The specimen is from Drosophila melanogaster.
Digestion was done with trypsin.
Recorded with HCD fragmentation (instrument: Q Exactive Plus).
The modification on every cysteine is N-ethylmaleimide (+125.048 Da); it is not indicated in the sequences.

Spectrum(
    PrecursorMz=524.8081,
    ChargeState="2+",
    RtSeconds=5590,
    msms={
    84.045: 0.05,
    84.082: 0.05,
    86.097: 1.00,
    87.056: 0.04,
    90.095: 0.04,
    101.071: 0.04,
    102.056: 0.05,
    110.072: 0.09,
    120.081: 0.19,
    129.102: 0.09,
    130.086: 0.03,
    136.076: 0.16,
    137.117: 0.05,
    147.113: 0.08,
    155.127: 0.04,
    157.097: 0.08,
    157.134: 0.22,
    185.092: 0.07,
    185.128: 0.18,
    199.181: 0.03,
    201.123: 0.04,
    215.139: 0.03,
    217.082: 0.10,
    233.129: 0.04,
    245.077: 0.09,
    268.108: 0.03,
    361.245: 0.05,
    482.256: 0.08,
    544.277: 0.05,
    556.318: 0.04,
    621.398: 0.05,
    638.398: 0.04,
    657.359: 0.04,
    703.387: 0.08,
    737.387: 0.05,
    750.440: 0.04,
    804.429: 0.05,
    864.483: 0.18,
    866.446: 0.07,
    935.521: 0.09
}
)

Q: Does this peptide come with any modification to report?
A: No reportable modification.

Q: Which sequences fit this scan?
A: LANEFLTLK
Chance of being right: 0.99

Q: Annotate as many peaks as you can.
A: 147.113 y1 | 361.245 y3 | 621.398 y5 | 750.440 y6 | 864.483 y7 | 935.521 y8 | 185.128 b2 | 129.102 y1-18 | 130.086 y1-17 | 157.134 a2 | 215.139 internal LT | 84.045 immonium E-18 | 84.082 immonium K-17 | 86.097 immonium L/I | 87.056 immonium N | 102.056 immonium E | 120.081 immonium F